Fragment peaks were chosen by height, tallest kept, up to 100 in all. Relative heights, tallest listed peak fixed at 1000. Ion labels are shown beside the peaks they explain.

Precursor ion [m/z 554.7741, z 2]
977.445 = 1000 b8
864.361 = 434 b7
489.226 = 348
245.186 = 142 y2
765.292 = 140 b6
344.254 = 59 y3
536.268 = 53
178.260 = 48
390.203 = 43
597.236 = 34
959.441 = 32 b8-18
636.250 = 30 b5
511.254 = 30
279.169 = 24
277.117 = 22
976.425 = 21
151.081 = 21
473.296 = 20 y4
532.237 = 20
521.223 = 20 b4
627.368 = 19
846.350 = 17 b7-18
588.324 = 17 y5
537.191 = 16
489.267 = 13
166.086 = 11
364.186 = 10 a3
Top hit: IYDEDEVLL - confident
Modified residues: none
Theoretical neutral mass: 1107.5336 Da
Error: +0.1 ppm
Bond coverage: 5 of 8

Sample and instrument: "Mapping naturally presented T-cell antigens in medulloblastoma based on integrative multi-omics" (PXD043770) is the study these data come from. Derived from Homo sapiens. Experimental condition: material: brain tumor tissue; clinical group: medulloblastoma; extract: HLA class I immunoprecipitation (W6/32). No protease digestion was performed before the peptides were measured. The mass spectrometer used was Orbitrap Fusion Lumos, with CID as the fragmentation method.